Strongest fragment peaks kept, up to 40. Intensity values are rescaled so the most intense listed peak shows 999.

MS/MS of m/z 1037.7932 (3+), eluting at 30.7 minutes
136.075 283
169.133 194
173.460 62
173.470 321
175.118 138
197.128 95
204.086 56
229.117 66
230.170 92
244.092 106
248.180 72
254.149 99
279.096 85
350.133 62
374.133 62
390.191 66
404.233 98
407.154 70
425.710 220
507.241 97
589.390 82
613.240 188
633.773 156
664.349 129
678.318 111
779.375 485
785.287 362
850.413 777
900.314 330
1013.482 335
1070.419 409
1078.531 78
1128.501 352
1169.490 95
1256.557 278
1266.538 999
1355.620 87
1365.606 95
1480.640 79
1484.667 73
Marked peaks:
136.075 Imm-Y
169.133 internal VP-CO
175.118 y1+
197.128 internal VP
229.117 internal VE
230.170 tag ion
244.092 internal DQ
254.149 internal PVG
279.096 internal YD
350.133 internal YDA
404.233 b2+
407.154 internal YDQ
613.240 y4+
633.773 y11++
664.349 b4+
779.375 b5+
785.287 y6+
850.413 b6+
900.314 y7+
1013.482 b7+
1070.419 y9+
1128.501 b8+
1169.490 y10+
1256.557 b9+
1266.538 y11+
1355.620 b10+
1365.606 y12+
1480.640 y13+
1484.667 b11+
Plausible peptides:
  (tmt)-SSPYDAYDQVEFDVPVGIN(deam)GDC(cam)YDR (prob. 99%)
Modifications: a TMT 6/10/11-plex tag on the N-terminus, deamidation on N19 and carbamidomethylation on C22; Molecular formula: C133[13C]4H196N31[15N]O49S; Calculated monoisotopic mass: 3110.3654 Da; Share of listed intensity explained: 84%; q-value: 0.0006; From protein: NADH-ubiquinone oxidoreductase 49 kDa subunit-like protein (CTHT_0057080, G0SCG0); Location: 348-372; Species: Chaetomium thermophilum; Observed mass: 3110.358 Da

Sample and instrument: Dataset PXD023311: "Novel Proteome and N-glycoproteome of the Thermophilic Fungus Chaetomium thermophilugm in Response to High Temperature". Species: Thermochaetoides thermophila. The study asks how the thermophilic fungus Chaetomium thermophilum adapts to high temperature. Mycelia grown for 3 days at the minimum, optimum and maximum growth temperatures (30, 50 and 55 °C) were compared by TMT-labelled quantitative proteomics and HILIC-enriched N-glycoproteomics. Sample conditions: strain: CGMCC 3.17990; material: mycelium; medium: CCM medium; time: 3 days growth; temperature: 30, 50 and 55 °C mixed in one TMT set; fraction: 3. Proteins were digested with trypsin. The peptide ions were fragmented by HCD; the mass spectrometer was Q Exactive Plus.